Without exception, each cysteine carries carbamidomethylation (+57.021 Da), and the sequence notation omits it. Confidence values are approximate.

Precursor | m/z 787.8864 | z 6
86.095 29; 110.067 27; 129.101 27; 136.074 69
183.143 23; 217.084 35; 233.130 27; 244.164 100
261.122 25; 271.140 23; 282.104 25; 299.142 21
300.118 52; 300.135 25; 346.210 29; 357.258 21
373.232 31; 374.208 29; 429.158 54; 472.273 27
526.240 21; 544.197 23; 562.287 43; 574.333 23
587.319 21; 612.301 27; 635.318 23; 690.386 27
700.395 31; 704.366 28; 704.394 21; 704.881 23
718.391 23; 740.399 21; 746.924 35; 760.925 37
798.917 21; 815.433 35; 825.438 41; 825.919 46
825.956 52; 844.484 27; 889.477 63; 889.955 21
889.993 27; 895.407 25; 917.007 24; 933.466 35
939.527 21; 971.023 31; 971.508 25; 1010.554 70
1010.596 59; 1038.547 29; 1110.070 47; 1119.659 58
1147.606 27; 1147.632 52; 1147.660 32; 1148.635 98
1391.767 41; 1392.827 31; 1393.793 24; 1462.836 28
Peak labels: 244.164 (y2), 472.273 (y4), 700.395 (y6), 933.466 (y16(2+)), 939.527 (b8), 1010.554 (b9), 1147.632 (b10), 704.366 (b12(2+)), 760.925 (b13(2+)), 825.438 (b14(2+)), 889.477 (b15(2+)), 129.101 (y1-H2O), 300.118 (internal DPS), 374.208 (internal PYL), 635.318 (internal PFKFD), 86.095 (Imm-L/I), 136.074 (Imm-Y)
Candidates: {"RIEVEQALAHPYLEQYYDPSDEPIAEAPFKFDMELDDLPK": 0.90}
Modifications: none
Precursor mass error: +4.7 ppm
Explained intensity: 33%
Backbone bonds with an ion: 11 of 39
Taxon: Homo sapiens
Measured neutral mass: 4721.275 Da

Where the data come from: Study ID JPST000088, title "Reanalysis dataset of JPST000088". The sample derives from Homo sapiens. For digestion, trypsin was used. The spectra were recorded on TripleTOF 5600.